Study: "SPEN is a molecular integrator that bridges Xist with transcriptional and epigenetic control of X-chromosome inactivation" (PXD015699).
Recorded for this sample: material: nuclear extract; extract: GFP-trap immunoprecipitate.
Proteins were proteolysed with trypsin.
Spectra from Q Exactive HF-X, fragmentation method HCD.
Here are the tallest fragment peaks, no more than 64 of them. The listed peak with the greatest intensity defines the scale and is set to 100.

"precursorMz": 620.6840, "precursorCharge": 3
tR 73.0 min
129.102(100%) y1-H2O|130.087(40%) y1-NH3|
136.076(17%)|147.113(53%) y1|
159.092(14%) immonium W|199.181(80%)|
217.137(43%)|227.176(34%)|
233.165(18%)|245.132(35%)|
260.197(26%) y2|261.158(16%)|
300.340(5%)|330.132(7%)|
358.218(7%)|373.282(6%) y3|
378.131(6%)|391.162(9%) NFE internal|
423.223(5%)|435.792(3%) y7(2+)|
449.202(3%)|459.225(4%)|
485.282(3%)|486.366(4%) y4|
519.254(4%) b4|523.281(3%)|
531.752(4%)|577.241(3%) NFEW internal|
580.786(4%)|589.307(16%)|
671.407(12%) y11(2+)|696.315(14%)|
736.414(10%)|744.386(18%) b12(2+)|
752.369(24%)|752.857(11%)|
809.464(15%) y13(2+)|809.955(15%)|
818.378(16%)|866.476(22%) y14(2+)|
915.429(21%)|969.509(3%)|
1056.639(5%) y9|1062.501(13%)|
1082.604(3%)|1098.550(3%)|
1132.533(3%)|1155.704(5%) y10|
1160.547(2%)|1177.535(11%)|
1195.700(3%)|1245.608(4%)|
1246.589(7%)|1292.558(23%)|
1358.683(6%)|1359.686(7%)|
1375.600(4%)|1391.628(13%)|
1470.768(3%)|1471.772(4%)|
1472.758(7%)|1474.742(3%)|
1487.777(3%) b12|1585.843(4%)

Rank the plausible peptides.
* KNFEWVADRVELLLK, 0.99
Another precursor seems to contribute: LIMLVDDFYYGRDGGK, 3+, precursor 621.31. Ions: 227.18 -> b2; 261.16 -> y3; 358.22 -> b3; 589.31 -> y6; 752.37 -> y7; 915.43 -> y8; 1062.50 -> y9; 1177.54 -> y10; 1292.56 -> y11; 1391.63 -> y12